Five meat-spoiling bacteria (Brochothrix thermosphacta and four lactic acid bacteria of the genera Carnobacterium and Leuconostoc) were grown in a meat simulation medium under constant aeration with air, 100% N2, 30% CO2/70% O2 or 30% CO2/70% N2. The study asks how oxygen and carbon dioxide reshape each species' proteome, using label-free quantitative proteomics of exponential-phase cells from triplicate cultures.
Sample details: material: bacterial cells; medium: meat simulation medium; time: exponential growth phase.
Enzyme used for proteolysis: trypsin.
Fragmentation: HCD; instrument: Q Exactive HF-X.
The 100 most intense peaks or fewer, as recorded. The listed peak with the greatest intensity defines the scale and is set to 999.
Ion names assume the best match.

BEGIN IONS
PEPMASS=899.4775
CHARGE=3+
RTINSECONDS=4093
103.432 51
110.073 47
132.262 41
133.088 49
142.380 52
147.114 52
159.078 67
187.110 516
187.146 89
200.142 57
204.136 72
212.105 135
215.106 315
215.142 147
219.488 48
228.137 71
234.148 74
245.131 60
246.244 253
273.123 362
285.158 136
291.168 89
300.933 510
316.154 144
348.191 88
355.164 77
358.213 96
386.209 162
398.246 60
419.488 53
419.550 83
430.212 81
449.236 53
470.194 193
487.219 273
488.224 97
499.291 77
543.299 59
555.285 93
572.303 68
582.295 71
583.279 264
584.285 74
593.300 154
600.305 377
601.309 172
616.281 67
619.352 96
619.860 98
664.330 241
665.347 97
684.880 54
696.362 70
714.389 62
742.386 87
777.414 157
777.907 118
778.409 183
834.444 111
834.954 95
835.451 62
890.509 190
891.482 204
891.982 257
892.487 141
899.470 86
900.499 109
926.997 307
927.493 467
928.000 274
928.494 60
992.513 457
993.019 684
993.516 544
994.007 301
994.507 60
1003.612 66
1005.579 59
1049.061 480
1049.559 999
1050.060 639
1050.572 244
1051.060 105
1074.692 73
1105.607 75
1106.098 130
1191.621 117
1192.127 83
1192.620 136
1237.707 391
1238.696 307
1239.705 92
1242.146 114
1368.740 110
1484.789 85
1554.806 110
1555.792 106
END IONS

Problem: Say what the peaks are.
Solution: 147.114 y1 +K, 204.136 y2 +G, 291.168 y3 +S, 348.191 y4 +G, 449.236 y5 +T, 593.300 y7 +GS, 664.330 y8 +A, 777.414 y9 +I, 890.509 y10 +L, 1237.707 y13 +PHL, 619.352 y13²⁺, 1368.740 y14 +M, 684.880 y14²⁺, 742.386 y15²⁺ +D, 1554.806 y16 +A, 834.444 y17²⁺ +L, 891.482 y18²⁺ +N, 926.997 y19²⁺ +A, 992.513 y20²⁺ +M, 1049.061 y21²⁺ +I, 1105.607 y22²⁺ +I, 215.106 b2 +DV, 316.154 b3 +T, 487.219 b5 +GN, 600.305 b6 +I, 355.164 b4-H2O, 470.194 b5-NH3, 582.295 b6-H2O, 583.279 b6-NH3, 696.362 b7-NH3, 187.110 a2, 899.470 p³⁺, 159.078 internal TG, 200.142 internal NI-CO, 228.137 internal NI, 273.123 internal TGN, 285.158 internal GNI, 386.209 internal TGNI, 398.246 internal GNII, 110.073 Imm-H, 488.224 b5 isotope, 584.285 b6-NH3 isotope, 601.309 b6 isotope, 891.982 y18²⁺ isotope, 892.487 y18²⁺ 2nd isotope, 927.493 y19²⁺ isotope, 928.000 y19²⁺ 2nd isotope, 928.494 y19²⁺ 3rd isotope, 993.019 y20²⁺ isotope, 993.516 y20²⁺ 2nd isotope, 1049.559 y21²⁺ isotope, 1050.060 y21²⁺ 2nd isotope

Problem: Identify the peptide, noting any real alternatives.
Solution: DVTGNIIMANLADMPHLLIAGSTGSGK - 99%

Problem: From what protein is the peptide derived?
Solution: Cell division protein FtsK (KII88_07375, A0AB35G0E8, Leuconostoc gelidum), residues 442 to 468.